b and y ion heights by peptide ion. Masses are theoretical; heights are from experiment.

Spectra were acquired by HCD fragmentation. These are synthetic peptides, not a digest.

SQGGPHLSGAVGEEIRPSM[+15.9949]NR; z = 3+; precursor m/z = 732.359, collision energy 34
759.8701/1.00(y14++) 816.4121/0.66(y15++) 990.4894/0.38(y19++) 677.3365/0.31(b7)
175.1190/0.29(y1) 564.2525/0.27(b6) 216.0979/0.24(b2) 716.3541/0.24(y13++)
991.4955/0.23(b11) 445.2373/0.21(y7++) 933.4680/0.20(y17++) 620.2820/0.19(y5)
892.4272/0.18(b10) 884.9416/0.16(y16++) 1306.6022/0.14(b14) 776.3832/0.13(y6)
764.3686/0.09(b8) 509.7585/0.08(y8++) 821.3900/0.07(b9) 602.7906/0.07(y10++)
1177.5596/0.07(b13) 788.3973/0.06(b16++) 273.1194/0.06(b3) 652.3248/0.05(y11++)
330.1408/0.05(b4) 1048.5171/0.05(b12) 687.8433/0.05(y12++) 589.2834/0.05(b13++)
427.1936/0.03(b5) 289.1619/0.03(y2)

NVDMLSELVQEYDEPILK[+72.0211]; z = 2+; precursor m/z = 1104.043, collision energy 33
329.1456/1.00(b3) 214.1186/0.54(b2) 460.1860/0.28(b4) 1634.8159/0.20(y13)
1206.5889/0.20(y9) 1305.6572/0.19(y10) 573.2701/0.12(b5) 1547.7839/0.10(y12)
1418.7413/0.10(y11) 1078.5303/0.08(y8) 1747.9000/0.06(y14) 660.3021/0.06(b6)
789.3447/0.05(b7) 902.4288/0.04(b8)

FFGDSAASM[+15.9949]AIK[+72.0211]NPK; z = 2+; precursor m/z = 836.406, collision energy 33
244.1656/1.00(y2) 976.5132/0.99(y8) 558.3246/0.95(y4) 358.2085/0.91(y3)
1047.5503/0.84(y9) 295.1441/0.62(b2) 1377.6678/0.60(y13) 742.4457/0.53(y6)
1118.5874/0.33(y10) 889.4811/0.32(y7) 467.1925/0.31(b4) 1205.6195/0.30(y11)
671.4086/0.27(y5) 147.1128/0.24(y1) 352.1656/0.21(b3) 625.2617/0.11(b6)
1320.6464/0.11(y12) 554.2245/0.09(b5) 696.2988/0.08(b7) 524.2788/0.05(y9++)
783.3308/0.05(b8) 1001.4033/0.04(b10)

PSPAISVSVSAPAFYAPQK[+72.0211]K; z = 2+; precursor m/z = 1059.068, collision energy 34
572.3402/1.00(y4) 353.1819/0.46(b4) 1121.5990/0.41(y9) 643.3774/0.24(y5)
347.2289/0.20(y2) 1465.7686/0.20(y13) 466.2660/0.19(b5) 1279.6681/0.19(y11)
1192.6361/0.12(y10) 1651.8690/0.12(y15) 185.0921/0.12(b2) 806.4407/0.10(y6)
553.2980/0.10(b6) 953.5091/0.06(y7) 1378.7366/0.06(y12) 1564.8369/0.05(y14)
282.1448/0.04(b3) 475.2875/0.04(y3) 652.3665/0.04(b7) 739.3985/0.03(b8)
147.1128/0.02(y1) 925.4989/0.02(b10) 1764.9530/0.02(y16)

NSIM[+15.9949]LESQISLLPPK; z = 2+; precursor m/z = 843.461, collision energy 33
341.2183/1.00(y3) 244.1656/0.24(y2) 315.1663/0.14(b3) 202.0822/0.10(b2)
462.2017/0.09(b4) 982.5931/0.09(y9) 454.3024/0.07(y4) 1111.6357/0.06(y10)
1224.7198/0.06(y11) 147.1128/0.04(y1) 654.4185/0.04(y6) 575.2858/0.02(b5)
704.3284/0.02(b6) 767.5026/0.02(y7) 1371.7552/0.02(y12) 895.5612/0.01(y8)
919.4189/0.01(b8) 1032.5031/0.01(b9)

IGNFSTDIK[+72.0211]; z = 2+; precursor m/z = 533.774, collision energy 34
953.4575/1.00(y8) 635.3246/0.52(y5) 782.3931/0.33(y6) 896.4360/0.27(y7)
171.1128/0.27(b2) 548.2926/0.18(y4) 285.1557/0.17(b3) 447.2449/0.16(y3)
432.2242/0.02(b4) 735.3308/0.02(b7)

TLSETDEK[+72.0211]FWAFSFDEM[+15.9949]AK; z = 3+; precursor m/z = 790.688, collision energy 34
756.3232/1.00(y6) 776.3309/0.68(b7) 147.1128/0.67(y1) 302.1711/0.57(b3)
431.2137/0.50(b4) 1076.9564/0.37(b17++) 938.9174/0.27(b15++) 990.4237/0.26(y8)
215.1390/0.23(b2) 218.1499/0.22(y2)

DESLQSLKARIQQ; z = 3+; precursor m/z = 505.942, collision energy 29
636.3751/1.00(y11++) 245.0768/0.22(b2) 592.8591/0.15(y10++) 536.3171/0.13(y9++)
472.2878/0.07(y8++) 615.3573/0.05(y5) 743.4523/0.04(y6) 147.0764/0.03(y1)
332.1089/0.03(b3) 700.8964/0.03(y12++) 943.5684/0.03(y8) 372.2298/0.01(y6++)
544.3202/0.01(y4) 856.5363/0.01(y7)